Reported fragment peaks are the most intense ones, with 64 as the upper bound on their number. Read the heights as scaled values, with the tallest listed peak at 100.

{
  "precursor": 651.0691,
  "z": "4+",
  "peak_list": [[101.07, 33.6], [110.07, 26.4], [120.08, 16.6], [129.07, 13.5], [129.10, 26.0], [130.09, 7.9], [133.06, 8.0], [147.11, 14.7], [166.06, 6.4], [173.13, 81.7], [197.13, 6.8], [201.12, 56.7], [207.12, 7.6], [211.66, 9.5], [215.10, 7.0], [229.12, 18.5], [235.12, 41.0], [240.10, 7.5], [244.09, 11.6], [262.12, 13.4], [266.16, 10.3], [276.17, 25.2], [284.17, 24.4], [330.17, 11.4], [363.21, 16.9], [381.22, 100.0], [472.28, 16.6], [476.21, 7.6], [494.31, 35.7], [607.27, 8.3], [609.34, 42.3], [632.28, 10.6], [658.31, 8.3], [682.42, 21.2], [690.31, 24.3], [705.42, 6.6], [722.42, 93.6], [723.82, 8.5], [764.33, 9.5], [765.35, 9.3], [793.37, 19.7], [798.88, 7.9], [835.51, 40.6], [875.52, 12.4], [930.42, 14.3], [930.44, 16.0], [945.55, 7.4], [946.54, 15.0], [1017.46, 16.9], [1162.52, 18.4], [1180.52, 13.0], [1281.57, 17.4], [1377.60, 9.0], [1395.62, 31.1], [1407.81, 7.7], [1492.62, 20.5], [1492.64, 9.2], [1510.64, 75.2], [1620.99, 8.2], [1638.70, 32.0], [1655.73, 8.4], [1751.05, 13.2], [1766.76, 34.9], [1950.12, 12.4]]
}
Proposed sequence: RGMM[Oxidation]TTVHSYTNDQQILDLPHK (low); RGM[Oxidation]MTTVHSYTNDQQILDLPHK (low)
The doubt is over which residue is modified.
Protein: Glyceraldehyde-3-phosphate dehydrogenase 1 (gapA, P09124)
Assigned peaks under the best match: y(3) at 381.22 | y(6) at 722.42 | int. TV-CO at 173.13 | b(13) at 1510.64 | int. TV at 201.12 | y(5) at 609.34 | int. PH at 235.12 | y(7) at 835.51 | y(4) at 494.31 | b(15) at 1766.76 | immonium Q at 101.07 | b(14) at 1638.70 | b(12) at 1395.62 | immonium H at 110.07 | y(1)-H2O at 129.10 | y(2) at 284.17 | b(7) at 793.37 | int. LD at 229.12 | b(10)-H2O at 1162.52 | b(11) at 1281.57 | y(3)-H2O at 363.21 | b(9) at 1017.46 | y(8)-NH3 at 946.54 | y(1) at 147.11 | b(8) at 930.42 | b(10) at 1180.52 | int. DQ at 244.09 | b(11)-H2O 2+ at 632.28 | y(2)-H2O at 266.16 | b(13)-H2O at 1492.64 | b(12)-H2O at 1377.60 | y(1)-NH3 at 130.09 | int. PH-CO at 207.12 | y(8)-H2O at 945.55

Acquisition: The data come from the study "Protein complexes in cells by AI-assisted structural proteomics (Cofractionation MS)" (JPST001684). Origin (species): Bacillus subtilis subsp. subtilis str. 168. Proteins were cut into peptides with trypsin. Instrument used: Q Exactive.